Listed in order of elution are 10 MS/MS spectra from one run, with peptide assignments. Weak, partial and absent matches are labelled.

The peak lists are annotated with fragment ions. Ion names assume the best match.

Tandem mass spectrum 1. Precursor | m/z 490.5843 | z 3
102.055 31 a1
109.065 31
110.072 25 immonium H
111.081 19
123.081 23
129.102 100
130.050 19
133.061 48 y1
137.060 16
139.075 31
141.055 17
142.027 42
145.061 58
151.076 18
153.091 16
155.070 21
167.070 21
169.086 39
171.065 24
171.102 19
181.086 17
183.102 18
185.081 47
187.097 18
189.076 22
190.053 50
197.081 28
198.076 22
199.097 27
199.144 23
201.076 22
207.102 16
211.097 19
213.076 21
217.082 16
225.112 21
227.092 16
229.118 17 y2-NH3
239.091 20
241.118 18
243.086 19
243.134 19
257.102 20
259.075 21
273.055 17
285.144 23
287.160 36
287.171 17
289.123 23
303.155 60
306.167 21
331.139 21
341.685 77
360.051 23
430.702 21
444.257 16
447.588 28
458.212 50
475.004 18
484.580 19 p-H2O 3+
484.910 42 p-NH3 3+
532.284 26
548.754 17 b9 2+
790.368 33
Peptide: ERKHEEGTEKLN - tentative

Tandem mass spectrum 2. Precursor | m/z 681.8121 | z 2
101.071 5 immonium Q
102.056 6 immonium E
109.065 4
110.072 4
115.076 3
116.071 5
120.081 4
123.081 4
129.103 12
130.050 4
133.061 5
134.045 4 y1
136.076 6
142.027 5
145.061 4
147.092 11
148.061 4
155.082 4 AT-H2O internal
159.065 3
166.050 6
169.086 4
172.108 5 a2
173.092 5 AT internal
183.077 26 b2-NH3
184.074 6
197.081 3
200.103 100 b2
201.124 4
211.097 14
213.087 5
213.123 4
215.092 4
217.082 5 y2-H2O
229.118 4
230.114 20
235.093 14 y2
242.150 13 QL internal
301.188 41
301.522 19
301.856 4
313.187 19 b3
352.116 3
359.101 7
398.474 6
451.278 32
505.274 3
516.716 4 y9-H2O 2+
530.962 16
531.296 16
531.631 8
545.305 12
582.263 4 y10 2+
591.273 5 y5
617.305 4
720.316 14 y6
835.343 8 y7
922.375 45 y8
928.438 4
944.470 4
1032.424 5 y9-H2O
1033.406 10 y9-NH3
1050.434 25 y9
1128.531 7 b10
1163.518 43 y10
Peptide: AQLQSDEREATD - confident

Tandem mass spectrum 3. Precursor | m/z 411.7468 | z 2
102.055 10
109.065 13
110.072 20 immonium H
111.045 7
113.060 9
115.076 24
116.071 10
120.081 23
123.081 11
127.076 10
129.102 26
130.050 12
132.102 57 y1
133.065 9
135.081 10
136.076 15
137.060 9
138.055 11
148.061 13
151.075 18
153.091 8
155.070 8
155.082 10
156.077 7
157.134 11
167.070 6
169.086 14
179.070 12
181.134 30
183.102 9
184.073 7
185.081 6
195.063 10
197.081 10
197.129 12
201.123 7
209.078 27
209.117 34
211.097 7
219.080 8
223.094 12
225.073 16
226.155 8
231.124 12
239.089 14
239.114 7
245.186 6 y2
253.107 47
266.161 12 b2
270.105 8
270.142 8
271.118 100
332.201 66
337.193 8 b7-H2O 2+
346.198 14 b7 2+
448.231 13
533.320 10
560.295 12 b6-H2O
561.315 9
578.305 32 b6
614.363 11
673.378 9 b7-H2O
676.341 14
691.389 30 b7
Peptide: KHTGPGLL - tentative / KHTGPGIL - tentative
The sequence fits with Ile and with Leu.

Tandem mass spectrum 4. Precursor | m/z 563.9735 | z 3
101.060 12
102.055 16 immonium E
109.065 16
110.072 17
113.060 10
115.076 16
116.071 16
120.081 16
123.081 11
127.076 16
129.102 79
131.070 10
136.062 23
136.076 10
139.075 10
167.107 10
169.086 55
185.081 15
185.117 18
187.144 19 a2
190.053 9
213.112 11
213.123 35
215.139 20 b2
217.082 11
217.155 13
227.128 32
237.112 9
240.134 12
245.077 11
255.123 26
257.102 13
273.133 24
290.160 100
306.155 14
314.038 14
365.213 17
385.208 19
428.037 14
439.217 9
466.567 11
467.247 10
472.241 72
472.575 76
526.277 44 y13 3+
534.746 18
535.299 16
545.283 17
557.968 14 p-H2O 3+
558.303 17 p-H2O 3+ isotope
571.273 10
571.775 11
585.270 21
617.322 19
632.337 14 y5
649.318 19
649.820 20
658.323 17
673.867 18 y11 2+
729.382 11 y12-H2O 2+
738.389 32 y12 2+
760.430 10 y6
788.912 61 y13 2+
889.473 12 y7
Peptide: ITEKETVEKERQSI - fairly confident

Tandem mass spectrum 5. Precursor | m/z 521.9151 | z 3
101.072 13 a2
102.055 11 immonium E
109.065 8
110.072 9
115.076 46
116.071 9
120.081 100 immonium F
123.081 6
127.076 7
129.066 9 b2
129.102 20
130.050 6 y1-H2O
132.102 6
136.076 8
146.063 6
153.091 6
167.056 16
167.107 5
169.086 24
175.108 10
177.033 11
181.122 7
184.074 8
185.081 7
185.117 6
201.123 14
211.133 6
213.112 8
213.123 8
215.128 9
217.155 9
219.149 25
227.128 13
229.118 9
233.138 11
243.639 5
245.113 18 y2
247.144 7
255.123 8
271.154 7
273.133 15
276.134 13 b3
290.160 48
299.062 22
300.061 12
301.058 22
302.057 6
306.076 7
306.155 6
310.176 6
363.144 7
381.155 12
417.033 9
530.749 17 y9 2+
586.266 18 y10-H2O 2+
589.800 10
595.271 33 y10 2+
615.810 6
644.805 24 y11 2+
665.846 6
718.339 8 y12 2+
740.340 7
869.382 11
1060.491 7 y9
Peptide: GAFVETDDAERKPE - fairly confident

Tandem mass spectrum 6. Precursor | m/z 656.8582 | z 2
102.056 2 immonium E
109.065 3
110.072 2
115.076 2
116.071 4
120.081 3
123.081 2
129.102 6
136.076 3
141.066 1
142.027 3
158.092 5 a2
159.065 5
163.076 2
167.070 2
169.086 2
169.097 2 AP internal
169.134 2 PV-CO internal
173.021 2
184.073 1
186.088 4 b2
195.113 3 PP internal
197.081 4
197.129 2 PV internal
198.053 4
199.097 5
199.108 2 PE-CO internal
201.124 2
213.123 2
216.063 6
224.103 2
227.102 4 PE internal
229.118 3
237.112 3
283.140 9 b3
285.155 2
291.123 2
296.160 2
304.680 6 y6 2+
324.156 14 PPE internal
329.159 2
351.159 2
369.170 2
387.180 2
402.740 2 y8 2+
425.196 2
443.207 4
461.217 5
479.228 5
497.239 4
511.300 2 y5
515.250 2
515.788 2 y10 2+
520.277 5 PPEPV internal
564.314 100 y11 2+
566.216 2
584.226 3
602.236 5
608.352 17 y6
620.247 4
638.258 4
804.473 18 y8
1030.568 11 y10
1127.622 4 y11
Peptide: NAPPEPVPPPRAA - fairly confident

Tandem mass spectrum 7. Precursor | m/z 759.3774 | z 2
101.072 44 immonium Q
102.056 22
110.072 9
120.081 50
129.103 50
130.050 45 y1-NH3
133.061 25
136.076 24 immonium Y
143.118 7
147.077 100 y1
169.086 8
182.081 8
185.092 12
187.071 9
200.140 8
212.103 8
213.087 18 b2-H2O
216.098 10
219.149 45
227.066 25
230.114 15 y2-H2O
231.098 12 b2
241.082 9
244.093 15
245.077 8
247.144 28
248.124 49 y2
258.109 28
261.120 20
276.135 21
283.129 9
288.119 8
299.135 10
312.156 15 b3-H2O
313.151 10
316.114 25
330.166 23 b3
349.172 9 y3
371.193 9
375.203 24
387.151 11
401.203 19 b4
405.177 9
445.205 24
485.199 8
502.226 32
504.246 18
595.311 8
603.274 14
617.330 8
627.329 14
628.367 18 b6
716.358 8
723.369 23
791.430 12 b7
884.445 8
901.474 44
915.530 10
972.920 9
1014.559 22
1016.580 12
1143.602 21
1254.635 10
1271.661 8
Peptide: [+42.0106]-TSVAKVYYSQTTQ - confident
Likely interfering peptide: VFQELGKLTGPSNQ, 2+, precursor 759.41. Ions: b2 247.144, y2 261.120, b3 375.203, y4 445.205, y5 502.226, b4 504.246, y6 603.274, b5 617.330, y7 716.358, y9 901.474, b8 915.530, y10 1014.559, b9 1016.580, y11 1143.602, y12 1271.661

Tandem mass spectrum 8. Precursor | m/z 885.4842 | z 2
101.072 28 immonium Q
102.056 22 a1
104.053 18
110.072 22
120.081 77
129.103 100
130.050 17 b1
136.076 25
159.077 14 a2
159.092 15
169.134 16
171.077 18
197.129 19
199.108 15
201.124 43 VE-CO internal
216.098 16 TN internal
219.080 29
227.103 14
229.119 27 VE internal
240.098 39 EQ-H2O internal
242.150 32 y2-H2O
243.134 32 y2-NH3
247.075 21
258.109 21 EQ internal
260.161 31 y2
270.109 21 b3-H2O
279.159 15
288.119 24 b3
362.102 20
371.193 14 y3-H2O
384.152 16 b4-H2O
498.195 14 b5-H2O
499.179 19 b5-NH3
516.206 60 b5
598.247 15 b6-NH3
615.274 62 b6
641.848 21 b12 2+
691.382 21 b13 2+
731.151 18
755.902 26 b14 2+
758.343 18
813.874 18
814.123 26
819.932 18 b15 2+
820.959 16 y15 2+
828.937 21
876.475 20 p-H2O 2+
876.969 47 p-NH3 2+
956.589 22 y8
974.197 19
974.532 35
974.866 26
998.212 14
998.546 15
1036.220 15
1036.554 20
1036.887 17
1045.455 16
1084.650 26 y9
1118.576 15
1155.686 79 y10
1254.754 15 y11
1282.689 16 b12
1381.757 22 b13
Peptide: [+42.0106]-SGTNNVAQARKLVEQL - confident

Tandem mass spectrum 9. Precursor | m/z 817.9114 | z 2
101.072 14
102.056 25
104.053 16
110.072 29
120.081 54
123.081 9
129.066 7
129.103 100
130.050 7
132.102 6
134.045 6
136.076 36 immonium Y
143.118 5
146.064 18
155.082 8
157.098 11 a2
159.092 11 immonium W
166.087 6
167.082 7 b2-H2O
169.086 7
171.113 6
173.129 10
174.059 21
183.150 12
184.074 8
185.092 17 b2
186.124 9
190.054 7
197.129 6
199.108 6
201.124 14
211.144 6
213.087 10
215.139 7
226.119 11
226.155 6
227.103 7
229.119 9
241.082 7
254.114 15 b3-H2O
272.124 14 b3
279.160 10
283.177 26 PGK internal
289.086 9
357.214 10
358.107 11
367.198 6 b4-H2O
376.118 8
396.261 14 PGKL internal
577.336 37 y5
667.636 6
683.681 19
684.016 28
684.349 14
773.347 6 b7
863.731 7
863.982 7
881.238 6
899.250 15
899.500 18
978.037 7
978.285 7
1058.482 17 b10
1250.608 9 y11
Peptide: PSSISWDGLDPGKLY - fairly confident

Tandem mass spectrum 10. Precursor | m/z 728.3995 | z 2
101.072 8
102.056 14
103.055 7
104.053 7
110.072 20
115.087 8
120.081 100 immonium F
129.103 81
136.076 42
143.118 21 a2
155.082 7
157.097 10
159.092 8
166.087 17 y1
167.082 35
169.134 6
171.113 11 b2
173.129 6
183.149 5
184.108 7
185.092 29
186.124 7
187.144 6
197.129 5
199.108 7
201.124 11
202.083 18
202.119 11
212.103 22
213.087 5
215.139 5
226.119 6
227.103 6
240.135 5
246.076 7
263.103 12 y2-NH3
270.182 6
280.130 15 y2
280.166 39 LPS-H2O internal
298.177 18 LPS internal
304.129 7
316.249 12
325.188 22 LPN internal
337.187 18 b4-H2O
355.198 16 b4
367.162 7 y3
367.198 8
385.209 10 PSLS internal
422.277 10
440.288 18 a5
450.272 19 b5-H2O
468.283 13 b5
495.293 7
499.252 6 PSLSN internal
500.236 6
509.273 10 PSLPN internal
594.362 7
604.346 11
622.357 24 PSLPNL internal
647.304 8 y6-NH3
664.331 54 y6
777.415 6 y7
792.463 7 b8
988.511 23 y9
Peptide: GLPSLPNLPSLSNF - confident

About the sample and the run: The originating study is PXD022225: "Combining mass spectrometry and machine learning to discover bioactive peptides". Taxon: Mus musculus. Conditions of this sample: material: brain; strain: C57BL/KS; genotype: Lepr db/+; health: lean control; time: age 15 weeks. Peptides analyzed as is, no protease digest. The fragments were produced by HCD.